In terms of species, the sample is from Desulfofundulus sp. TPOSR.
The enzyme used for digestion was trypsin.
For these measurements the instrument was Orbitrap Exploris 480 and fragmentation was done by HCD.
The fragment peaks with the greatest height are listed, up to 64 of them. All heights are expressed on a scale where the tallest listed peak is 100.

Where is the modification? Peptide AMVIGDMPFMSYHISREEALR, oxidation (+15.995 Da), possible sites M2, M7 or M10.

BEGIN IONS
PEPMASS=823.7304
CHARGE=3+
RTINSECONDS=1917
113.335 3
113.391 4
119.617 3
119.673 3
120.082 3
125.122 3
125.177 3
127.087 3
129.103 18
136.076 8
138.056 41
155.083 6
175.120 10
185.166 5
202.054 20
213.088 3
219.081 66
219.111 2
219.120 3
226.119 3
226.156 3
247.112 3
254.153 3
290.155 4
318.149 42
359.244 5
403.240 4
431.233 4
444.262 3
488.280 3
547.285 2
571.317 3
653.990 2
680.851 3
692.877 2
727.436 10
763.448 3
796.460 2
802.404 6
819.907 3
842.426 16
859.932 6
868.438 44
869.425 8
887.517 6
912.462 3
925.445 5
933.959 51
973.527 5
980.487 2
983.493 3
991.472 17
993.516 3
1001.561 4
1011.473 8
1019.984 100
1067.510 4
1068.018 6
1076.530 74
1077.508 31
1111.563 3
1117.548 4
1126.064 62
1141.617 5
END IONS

The site is M2, that is, AM[Oxidation]VIGDMPFMSYHISREEALR. There is a fit between b2 at 219.081, y17²⁺ at 1019.984 and y18²⁺ at 1076.530 and M2, and none between b2 at 219.081, y17²⁺ at 1019.984 and y18²⁺ at 1076.530 and M7. Looking at b2 at 219.081, y17²⁺ at 1019.984 and y18²⁺ at 1076.530, the match is with M2, not with M10.

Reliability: confident, 99%
Peak annotations: 120.082 -> imm. F, 136.076 -> imm. Y, 155.083 -> b2-CH4SO, 175.120 -> y1, 219.081 -> b2, 247.112 -> int. M[Oxidation]V, 254.153 -> b3-CH4SO, 290.155 -> a3, 318.149 -> b3, 359.244 -> y3, 403.240 -> a4, 431.233 -> b4, 488.280 -> y4, 547.285 -> y9-NH3²⁺, 680.851 -> y11²⁺, 802.404 -> precursor-CH4SO³⁺, 819.907 -> y13²⁺, 859.932 -> y14-NH3²⁺, 868.438 -> y14²⁺, 925.445 -> y15-NH3²⁺, 933.959 -> y15²⁺, 991.472 -> y16²⁺, 1011.473 -> y17-NH3²⁺, 1019.984 -> y17²⁺, 1067.510 -> y18-H2O²⁺, 1068.018 -> y18-NH3²⁺, 1076.530 -> y18²⁺, 1117.548 -> y19-NH3²⁺, 1126.064 -> y19²⁺